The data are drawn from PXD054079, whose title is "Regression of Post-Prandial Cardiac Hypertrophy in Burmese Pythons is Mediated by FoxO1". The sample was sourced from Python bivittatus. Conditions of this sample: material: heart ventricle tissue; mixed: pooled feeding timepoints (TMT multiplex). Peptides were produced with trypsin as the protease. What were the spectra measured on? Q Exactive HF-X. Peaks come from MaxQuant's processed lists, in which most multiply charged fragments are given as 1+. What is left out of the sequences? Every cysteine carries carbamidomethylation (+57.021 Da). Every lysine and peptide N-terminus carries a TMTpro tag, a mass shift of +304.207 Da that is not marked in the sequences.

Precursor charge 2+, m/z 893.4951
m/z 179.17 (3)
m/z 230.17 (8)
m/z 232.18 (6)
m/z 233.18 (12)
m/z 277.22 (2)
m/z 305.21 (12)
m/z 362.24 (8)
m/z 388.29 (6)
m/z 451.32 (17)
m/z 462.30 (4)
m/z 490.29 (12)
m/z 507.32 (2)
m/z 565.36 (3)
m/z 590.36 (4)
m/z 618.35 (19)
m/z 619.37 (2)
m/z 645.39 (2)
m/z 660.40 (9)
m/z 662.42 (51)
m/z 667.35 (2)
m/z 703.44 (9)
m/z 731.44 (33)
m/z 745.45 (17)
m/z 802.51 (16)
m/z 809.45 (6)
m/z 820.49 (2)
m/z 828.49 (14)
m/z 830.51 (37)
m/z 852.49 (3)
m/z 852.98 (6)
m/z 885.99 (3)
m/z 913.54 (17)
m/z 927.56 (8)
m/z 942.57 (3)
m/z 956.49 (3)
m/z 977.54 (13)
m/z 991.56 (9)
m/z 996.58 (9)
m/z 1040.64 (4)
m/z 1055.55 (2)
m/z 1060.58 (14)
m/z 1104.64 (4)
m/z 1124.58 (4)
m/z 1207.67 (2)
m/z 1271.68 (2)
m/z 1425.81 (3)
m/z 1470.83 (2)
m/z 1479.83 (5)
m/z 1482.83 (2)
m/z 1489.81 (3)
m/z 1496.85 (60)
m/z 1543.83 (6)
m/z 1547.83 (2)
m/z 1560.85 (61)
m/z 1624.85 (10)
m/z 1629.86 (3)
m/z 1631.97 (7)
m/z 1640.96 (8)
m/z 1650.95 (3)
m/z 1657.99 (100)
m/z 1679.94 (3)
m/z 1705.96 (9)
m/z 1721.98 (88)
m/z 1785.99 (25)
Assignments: y1 +K at 451.32 | y2 +N at 565.36 | y3 +P at 662.42 | y4 +M[Oxidation] at 809.45 | y5 +M[Oxidation] at 956.49 | y6 +V at 1055.55 | b1 +G at 362.24 | b2 +Q at 490.29 | b3 +Q at 618.35 | b4 +L at 731.44 | b5 +V at 830.51 | b6 +M[Oxidation] at 977.54 | b7 +M[Oxidation] at 1124.58 | y3-NH3 at 645.39 | y4-CH4SO at 745.45 | y6-CH4SO at 991.56 | y7-CH4SO at 1104.64 | b6-CH4SO at 913.54 | b7-CH4SO at 1060.58 | b9-CH4SO at 1271.68 | a2 at 462.30 | a3 at 590.36 | a4 at 703.44 | a5 at 802.51 | parent at 1785.99 | intact tag at 305.21
Sequence: GQQLVM[Oxidation]M[Oxidation]PNK - 0.99
Modified residues: oxidation on M6 and oxidation on M7; Calculated monoisotopic mass: 1784.9774 Da; Precursor error: -1.0 ppm; Matched intensity: 42%; Bond coverage: 9 of 9; From protein: Eukaryotic peptide chain release factor GTP-binding subunit ERF3A isoform X1 (GSPT1, A0A9F2PLJ6); Taxon: Python bivittatus; Order taken from the database: none